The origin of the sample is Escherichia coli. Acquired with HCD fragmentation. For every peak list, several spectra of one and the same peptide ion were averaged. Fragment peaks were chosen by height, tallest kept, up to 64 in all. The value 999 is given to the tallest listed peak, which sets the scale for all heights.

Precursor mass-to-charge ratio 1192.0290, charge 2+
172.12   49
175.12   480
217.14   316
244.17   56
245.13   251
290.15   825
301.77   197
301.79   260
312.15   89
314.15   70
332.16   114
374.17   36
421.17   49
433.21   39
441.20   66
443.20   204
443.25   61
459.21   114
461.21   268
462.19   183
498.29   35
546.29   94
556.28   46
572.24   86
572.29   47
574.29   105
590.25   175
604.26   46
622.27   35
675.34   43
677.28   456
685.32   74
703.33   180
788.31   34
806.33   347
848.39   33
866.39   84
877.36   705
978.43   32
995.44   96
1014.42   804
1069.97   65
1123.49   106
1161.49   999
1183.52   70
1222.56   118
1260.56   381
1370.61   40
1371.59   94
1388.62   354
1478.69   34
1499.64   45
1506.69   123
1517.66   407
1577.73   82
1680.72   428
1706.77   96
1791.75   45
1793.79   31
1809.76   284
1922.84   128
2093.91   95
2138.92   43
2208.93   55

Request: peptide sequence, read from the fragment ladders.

With m/z 1192.0290 and charge 2+, the precursor has a neutral mass of 2382.043 Da.

From a start of water plus a proton (19.018), the y ions read from the C-terminal end:
y1 175.12: +156.10 = R
y2 290.15: +115.03 = D
y4 462.19: +172.04 = tentatively D + G, order unknown
y5 590.25: +128.06 = Q
y6 677.28: +87.03 = S
y7 806.33: +129.05 = E
y8 877.36: +71.03 = A
y9 1014.42: +137.06 = H
y10 1161.49: +147.07 = F
y11 1260.56: +99.07 = V
y12 1388.62: +128.06 = Q
y13 1517.66: +129.04 = E
y14 1680.72: +163.06 = Y
y15 1809.76: +129.04 = E
y16 1922.84: +113.08 = L/I
y18 2138.92: +216.08 = tentatively C + L/I, or D + T, or E + S, order unknown
From the last y ion up to MH+: 244.13 = tentatively F + P, or L/I + M, order unknown

For the b series, read from the N-terminus and start from a proton (1.007):
b2 245.13: +244.12 = tentatively F + P, or L/I + M, order unknown
b3 332.16: +87.03 = S
b4 461.21: +129.05 = E
b5 574.29: +113.08 = L/I
b6 703.33: +129.04 = E
b7 866.39: +163.06 = Y
b8 995.44: +129.05 = E
b9 1123.49: +128.05 = Q
b10 1222.56: +99.07 = V
b12 1506.69: +284.13 = tentatively F + H, order unknown
b13 1577.73: +71.04 = A
b14 1706.77: +129.04 = E
b15 1793.79: +87.02 = S
b 2093.91: +300.12 = tentatively H + Y, or N + W, order unknown
b 2208.93: +115.02 = D
What is left from the last b ion to MH+ less water: 156.11 = R

These singly charged ions give only part of the sequence: <gap 244.12>SELEYEQVFHAESQ<gap 172.04>DR. Mass does not tell L from I, so L stands for either.

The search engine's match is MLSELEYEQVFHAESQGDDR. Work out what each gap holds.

244.12: ML, 244.125 by calculation
172.04: GD, 172.048 by calculation
The whole peptide comes to 2382.043 Da, against 2382.043 measured.

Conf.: near certain
Peak assignments:
175.12	y1
217.14	a2
245.13	b2
290.15	y2
314.15	b3-H2O
332.16	b3
421.17	int(YEQ)
433.21	a4
443.20	b4-H2O
443.25	int(LSEL)
459.21	int(SELE)
461.21	b4
462.19	y4
546.29	a5
556.28	b5-H2O
572.24	y5-H2O
574.29	b5
590.25	y5
622.27	y11-NH3++
675.34	a6
677.28	y6
685.32	b6-H2O
703.33	b6
788.31	y7-H2O
806.33	y7
848.39	b7-H2O
866.39	b7
877.36	y8
995.44	b8
1014.42	y9
1069.97	y18++
1123.49	b9
1161.49	y10
1183.52	prec-NH3++
1222.56	b10
1260.56	y11
1370.61	y12-H2O
1371.59	y12-NH3
1388.62	y12
1478.69	a12
1499.64	y13-H2O
1506.69	b12
1517.66	y13
1577.73	b13
1680.72	y14
1706.77	b14
1791.75	y15-H2O
1793.79	b15
1809.76	y15
1922.84	y16
2093.91	b18
2138.92	y18
2208.93	b19